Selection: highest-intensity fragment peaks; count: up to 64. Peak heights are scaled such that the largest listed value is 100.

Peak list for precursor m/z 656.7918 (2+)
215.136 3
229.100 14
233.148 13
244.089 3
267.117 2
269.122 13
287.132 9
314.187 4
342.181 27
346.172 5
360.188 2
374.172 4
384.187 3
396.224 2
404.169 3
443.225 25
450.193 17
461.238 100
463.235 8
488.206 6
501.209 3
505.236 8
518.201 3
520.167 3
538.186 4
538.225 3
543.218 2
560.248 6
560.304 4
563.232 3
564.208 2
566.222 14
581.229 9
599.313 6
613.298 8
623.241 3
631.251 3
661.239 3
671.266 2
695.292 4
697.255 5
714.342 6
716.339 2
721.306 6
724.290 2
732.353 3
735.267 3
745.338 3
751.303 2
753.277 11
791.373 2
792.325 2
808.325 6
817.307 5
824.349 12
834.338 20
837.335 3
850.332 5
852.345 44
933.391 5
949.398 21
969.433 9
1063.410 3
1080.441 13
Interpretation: GTQYMDGVPMLT (high)
Formula: C56H89N13O19S2; Calculated monoisotopic mass: 1311.5839 Da; Precursor mass error: -11.3 ppm; Explained intensity: 70%; Bond coverage: 7 of 11; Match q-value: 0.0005; Source protein: Laccase BP76 (A0A0S3AND7); Precursor neutral mass: 1311.569 Da; Stretches of unproven order: G1-Q3, D6-G7, L11-T12
Peak identities: 215.136 [y2-H2O], 229.100 [internal PM], 233.148 [y2], 269.122 [b3-H2O], 287.132 [b3], 342.181 [internal PML], 346.172 [y3-H2O], 443.225 [y4-H2O], 450.193 [b4], 461.238 [y4], 538.186 [internal QYMD], 560.304 [y5], 564.208 [b5-NH3], 581.229 [b5], 599.313 [y6-H2O], 714.342 [y7-H2O], 732.353 [y7], 735.267 [b7-H2O], 753.277 [b7], 824.349 [a8], 834.338 [b8-H2O], 852.345 [b8], 949.398 [b9], 1063.410 [b10-NH3], 1080.441 [b10]

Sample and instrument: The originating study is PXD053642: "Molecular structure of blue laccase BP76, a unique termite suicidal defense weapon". In terms of species, the sample is from Neocapritermes taracua. Sample conditions: material: purified blue laccase BP76 protein; extract: LysC and trypsin digest. Peptides were generated by digestion with trypsin. MS instrument: timsTOF SCP.